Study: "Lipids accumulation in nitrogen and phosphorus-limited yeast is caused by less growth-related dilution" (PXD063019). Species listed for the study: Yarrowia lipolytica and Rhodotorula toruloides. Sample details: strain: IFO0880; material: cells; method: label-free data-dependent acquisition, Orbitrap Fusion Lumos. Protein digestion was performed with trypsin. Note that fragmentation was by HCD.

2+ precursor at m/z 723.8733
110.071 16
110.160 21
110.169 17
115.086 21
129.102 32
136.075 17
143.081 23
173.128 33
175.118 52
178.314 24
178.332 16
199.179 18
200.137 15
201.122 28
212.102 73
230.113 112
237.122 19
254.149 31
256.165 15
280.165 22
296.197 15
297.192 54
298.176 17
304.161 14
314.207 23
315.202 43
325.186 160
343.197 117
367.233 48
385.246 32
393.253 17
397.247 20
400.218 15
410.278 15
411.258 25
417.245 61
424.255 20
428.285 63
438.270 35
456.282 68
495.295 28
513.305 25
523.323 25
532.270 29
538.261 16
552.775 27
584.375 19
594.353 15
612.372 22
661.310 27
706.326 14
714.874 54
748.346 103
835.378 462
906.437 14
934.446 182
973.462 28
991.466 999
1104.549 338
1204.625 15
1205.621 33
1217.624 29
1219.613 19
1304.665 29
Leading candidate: AASLLGVSSEDLER
Conf.: firm, 99%
Chemical formula: C60H103N17O24
Precursor mass error: -2.9 ppm
Explained intensity: 85%
Cleavages seen: 12 of 13
Precursor neutral mass: 1445.732 Da
Marked peaks: 115.086 is a2, 143.081 is b2, 173.128 is int(SL-CO), 175.118 is y1, 201.122 is int(SL), 212.102 is b3-H2O, 230.113 is b3, 296.197 is int(SLL-H2O), 304.161 is y2, 314.207 is int(SLL), 315.202 is a4, 325.186 is b4-H2O, 343.197 is b4, 385.246 is int(ASLL), 400.218 is y3-NH3, 417.245 is y3, 428.285 is a5, 438.270 is b5-H2O, 456.282 is b5, 495.295 is b6-H2O, 513.305 is b6, 532.270 is y4, 552.775 is y10²⁺, 584.375 is a7, 594.353 is b7-H2O, 612.372 is b7, 661.310 is y5, 714.874 is prec-H2O²⁺, 748.346 is y6, 835.378 is y7, 934.446 is y8, 973.462 is y9-H2O, 991.466 is y9, 1104.549 is y10, 1217.624 is y11, 1304.665 is y12